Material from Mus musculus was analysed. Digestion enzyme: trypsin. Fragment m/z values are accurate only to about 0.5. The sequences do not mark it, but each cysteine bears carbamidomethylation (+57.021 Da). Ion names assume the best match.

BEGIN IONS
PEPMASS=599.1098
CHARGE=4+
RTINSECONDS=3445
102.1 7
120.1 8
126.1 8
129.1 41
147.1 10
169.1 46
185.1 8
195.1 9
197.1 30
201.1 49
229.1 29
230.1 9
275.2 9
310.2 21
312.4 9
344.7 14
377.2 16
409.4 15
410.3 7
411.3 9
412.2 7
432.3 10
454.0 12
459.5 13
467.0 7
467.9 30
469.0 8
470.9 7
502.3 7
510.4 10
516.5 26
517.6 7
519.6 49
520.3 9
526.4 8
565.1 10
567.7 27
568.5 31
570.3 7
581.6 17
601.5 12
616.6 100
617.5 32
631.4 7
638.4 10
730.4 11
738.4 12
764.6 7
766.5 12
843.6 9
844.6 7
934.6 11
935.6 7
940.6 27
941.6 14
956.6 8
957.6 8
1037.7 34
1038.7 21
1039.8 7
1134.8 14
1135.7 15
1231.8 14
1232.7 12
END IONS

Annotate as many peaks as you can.
y1-H2O 129.1, y1 147.1, a2 201.1, b2 229.1, y2 275.2, y12^3+ 411.3, y4 459.5, y9^2+ 470.9, a5 or y15^3+ 510.4, y10^2+ 519.6, y6 601.5, y12^2+ 616.6, y7 730.4, b7 738.4, y15^2+ 764.6, y8 843.6, y9 940.6, y9 M+1 941.6, y10 1037.7, y10 M+1 1038.7, y11 1134.8, y12 1231.8, y12 M+1 1232.7

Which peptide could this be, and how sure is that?
VEPVLVTKQPAPPPPLEAAALKK (confidence 0.99)

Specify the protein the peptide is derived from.
Kinectin (Ktn1, Q61595), residues 143 to 165.

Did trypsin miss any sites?
Yes: after K8 and K22 (2 in all).

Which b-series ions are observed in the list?
b2 and b7.

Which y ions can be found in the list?
y1, y2, y4, y6, y7, y8, y9, y10, y11, y12 and y15.